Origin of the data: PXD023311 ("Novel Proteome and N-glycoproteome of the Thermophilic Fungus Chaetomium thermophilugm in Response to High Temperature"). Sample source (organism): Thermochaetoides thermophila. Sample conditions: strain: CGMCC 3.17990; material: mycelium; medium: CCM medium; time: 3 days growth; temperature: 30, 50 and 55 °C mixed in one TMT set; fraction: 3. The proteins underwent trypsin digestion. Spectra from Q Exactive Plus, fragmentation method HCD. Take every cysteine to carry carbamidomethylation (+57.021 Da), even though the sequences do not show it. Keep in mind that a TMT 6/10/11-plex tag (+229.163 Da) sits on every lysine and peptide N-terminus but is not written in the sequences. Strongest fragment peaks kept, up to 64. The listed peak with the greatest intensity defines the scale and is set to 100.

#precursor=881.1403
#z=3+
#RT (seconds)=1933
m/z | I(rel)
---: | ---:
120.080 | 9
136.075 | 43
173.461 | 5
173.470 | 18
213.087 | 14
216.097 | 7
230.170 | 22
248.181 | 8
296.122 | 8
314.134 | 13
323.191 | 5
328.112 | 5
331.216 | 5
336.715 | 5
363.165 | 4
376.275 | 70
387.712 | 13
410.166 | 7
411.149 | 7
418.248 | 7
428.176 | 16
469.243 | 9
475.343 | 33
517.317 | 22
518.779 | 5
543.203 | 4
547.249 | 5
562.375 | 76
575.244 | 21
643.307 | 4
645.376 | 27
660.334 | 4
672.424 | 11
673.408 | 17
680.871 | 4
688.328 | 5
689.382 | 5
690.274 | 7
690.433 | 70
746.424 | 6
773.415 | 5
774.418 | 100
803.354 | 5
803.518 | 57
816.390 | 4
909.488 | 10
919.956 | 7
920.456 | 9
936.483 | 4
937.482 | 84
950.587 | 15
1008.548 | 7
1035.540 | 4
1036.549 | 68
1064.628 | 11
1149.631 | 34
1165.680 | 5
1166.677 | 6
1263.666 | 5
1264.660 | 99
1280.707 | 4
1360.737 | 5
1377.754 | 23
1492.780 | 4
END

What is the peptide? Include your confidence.
TSVQEYVLDPDTNFLQSVK
How sure: 99%

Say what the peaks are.
* 120.080 = imm(F)
* 136.075 = imm(Y)
* 213.087 = internal-DP
* 216.097 = internal-TN
* 230.170 = tag ion
* 296.122 = internal-PDT-H2O
* 314.134 = internal-PDT
* 328.112 = internal-DPD
* 331.216 = b1+
* 336.715 = y4-H2O++
* 363.165 = internal-TNF
* 376.275 = y1+
* 418.248 = b2+
* 428.176 = internal-PDTN
* 475.343 = y2+
* 517.317 = b3+
* 562.375 = y3+
* 575.244 = internal-PDTNF
* 645.376 = b4+
* 672.424 = y4-H2O+
* 673.408 = y4-NH3+
* 680.871 = y10-NH3++
* 688.328 = internal-PDTNFL
* 689.382 = y10++
* 690.433 = y4+
* 746.424 = a5+
* 774.418 = b5+
* 803.518 = y5+
* 909.488 = a6+
* 920.456 = b6-NH3+
* 937.482 = b6+
* 950.587 = y6+
* 1008.548 = a7+
* 1036.549 = b7+
* 1064.628 = y7+
* 1149.631 = b8+
* 1165.680 = y8+
* 1166.677 = y8+ isotope
* 1263.666 = y9-NH3+
* 1264.660 = b9+
* 1280.707 = y9+
* 1360.737 = y10-NH3+
* 1377.754 = y10+
* 1492.780 = y11+

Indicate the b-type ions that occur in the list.
b1, b2, b3, b4, b5, b6, b7, b8 and b9.

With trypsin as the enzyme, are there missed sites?
None.